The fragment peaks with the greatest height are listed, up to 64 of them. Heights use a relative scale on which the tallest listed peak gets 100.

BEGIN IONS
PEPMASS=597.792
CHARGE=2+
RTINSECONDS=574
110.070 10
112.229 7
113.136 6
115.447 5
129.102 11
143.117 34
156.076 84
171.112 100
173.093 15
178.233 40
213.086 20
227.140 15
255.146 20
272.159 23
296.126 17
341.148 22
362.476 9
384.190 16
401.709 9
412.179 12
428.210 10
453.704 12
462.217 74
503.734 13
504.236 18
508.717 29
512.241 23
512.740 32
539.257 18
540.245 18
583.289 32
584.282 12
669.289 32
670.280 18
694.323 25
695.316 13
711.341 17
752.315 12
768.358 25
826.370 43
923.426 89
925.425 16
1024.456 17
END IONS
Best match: VATPDQAQEVH (prob. 99%)
Chemical formula: C50H79N15O19
Theoretical neutral mass: 1193.5677 Da
Matched intensity: 74%
From protein: Uncharacterized protein (I4F81_007602, A0ACC3C4H2)
Protein positions: 293-303
Termini: one end was not made by the enzyme
Stretches of unproven order: V1-A2
Peak annotations:
  110.070 imm(H)
  143.117 a2
  156.076 y1
  171.112 b2
  173.093 int(AT)
  213.086 int(PD)
  255.146 y2
  272.159 b3
  341.148 int(PDQ)
  384.190 y3
  453.704 y8-NH3++
  462.217 y8++
  503.734 y9-H2O++
  512.241 y4
  512.740 y9++
  539.257 y10-H2O++
  540.245 int(PDQAQ)
  583.289 y5
  669.289 int(PDQAQE)
  694.323 y6-NH3
  711.341 y6
  826.370 y7
  923.426 y8
  1024.456 y9

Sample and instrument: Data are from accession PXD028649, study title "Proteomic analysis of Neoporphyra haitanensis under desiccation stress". Species: Pyropia haitanensis. Sample details: material: thalli; treatment: desiccation to 5% relative water content. Peptides were generated by digestion with trypsin. Measured on Orbitrap Fusion Lumos (HCD).